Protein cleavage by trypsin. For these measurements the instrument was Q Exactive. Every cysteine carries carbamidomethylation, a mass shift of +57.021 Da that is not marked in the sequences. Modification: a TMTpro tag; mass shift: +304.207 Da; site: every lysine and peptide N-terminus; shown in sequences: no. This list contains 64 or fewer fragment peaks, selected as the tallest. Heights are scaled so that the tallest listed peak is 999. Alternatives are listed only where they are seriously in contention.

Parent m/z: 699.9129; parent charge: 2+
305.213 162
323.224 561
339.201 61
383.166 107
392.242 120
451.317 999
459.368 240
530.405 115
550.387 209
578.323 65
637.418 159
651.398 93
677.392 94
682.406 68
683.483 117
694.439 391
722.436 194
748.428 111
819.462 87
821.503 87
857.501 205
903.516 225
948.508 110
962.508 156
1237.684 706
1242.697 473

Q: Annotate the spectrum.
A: 451.317: y1 +K, 651.398: y3 +AE, 722.436: y4 +A, 821.503: y5 +V, 392.242: b1 +S, 578.323: b2 +W, 677.392: b3 +V, 748.428: b4 +A, 819.462: b5 +A, 948.508: b6 +E, 305.213: cleaved tag

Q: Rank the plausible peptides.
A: SWVAAEK [high]

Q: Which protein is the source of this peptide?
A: Myoferlin (MYOF, Q9NZM1), residues 1007 to 1013.

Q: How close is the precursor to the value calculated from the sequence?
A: The theoretical m/z is 699.9155, which gives an error of -3.7 ppm.